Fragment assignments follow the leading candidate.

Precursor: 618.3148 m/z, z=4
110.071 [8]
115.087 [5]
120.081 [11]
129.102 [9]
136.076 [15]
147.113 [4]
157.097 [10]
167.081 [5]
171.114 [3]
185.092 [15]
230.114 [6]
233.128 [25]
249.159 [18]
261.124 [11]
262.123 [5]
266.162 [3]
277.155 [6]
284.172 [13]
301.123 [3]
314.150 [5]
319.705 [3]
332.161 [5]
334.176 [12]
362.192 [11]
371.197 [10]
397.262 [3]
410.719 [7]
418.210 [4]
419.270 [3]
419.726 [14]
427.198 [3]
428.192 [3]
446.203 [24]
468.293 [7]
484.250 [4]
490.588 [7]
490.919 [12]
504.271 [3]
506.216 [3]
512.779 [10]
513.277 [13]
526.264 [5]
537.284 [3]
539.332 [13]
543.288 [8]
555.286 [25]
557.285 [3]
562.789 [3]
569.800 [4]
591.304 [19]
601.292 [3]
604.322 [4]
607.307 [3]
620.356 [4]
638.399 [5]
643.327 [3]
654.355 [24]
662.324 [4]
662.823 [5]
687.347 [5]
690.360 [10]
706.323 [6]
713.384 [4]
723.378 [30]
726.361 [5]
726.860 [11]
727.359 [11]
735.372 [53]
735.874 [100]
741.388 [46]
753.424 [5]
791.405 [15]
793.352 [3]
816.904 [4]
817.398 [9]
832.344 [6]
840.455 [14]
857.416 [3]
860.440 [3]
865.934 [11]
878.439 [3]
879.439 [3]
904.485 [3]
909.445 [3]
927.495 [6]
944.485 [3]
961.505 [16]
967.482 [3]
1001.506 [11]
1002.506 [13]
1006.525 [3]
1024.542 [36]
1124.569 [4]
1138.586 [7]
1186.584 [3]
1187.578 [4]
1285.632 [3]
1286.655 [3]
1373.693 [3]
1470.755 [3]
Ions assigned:
* 147.113 = y1 +K
* 284.172 = y2 +H
* 397.262 = y3 +L
* 468.293 = y4 +A
* 539.332 = y5 +A
* 638.399 = y6 +V
* 319.705 = y6 2+
* 753.424 = y7 +D
* 840.455 = y8 +S
* 927.495 = y9 +S
* 1024.542 = y10 +P
* 512.779 = y10 2+
* 1138.586 = y11 +N
* 569.800 = y11 2+
* 1285.632 = y12 +F
* 643.327 = y12 2+
* 735.372 = y14 2+ +PS
* 490.588 = y14 3+
* 816.904 = y15 2+ +Y
* 484.250 = b6
* 555.286 = b7 +A
* 654.355 = b8 +V
* 741.388 = b9 +S
* 371.197 = b9 2+
* 419.726 = b10 2+ +P
* 1001.506 = b11 +Y
* 129.102 = y1-H2O
* 266.162 = y2-H2O
* 1006.525 = y10-H2O
* 504.271 = y10-NH3 2+
* 726.361 = y14-H2O 2+
* 726.860 = y14-NH3 2+
* 537.284 = b7-H2O
* 723.378 = b9-H2O
* 362.192 = b9-H2O 2+
* 410.719 = b10-H2O 2+
* 157.097 = int SP-CO
* 167.081 = int SP-H2O
* 171.114 = int AV
* 185.092 = int SP
* 233.128 = int PY-CO
* 261.124 = int PY
* 314.150 = int PSF-H2O
* 332.161 = int PSF
* 446.203 = int PSFN
* 706.323 = int PYPSFN
* 110.071 = Imm-H
* 120.081 = Imm-F
* 136.076 = Imm-Y
* 490.919 = y14 3+ iso1
* 727.359 = y14-NH3 2+ iso1
* 1002.506 = b11 iso1
Top hit: KGGPGSAVSPYPSFNPSSDVAALHK - 0.99
Mods: none
Calculated mass: 2469.2288 Da
Mass error: +0.5 ppm
Bonds covered: 18 of 24
Source protein: Annexin A1 (Anxa1, P07150)
Organism: Rattus norvegicus
Precursor neutral mass: 2469.230 Da
Specificity: one end was not made by the enzyme

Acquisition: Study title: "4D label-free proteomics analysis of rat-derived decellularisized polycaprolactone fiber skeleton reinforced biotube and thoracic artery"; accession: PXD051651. The sample is from Rattus norvegicus. The study profiles the proteins in two decellularized rat-derived scaffolds to judge their capacity to induce vascular regeneration as vascular grafts. It compares a decellularized polycaprolactone fiber skeleton reinforced biotube with decellularized thoracic artery using label-free proteomics. Recorded for this sample: material: decellularized polycaprolactone fiber reinforced biotube. The protease here was trypsin. Measured on Orbitrap Fusion (HCD).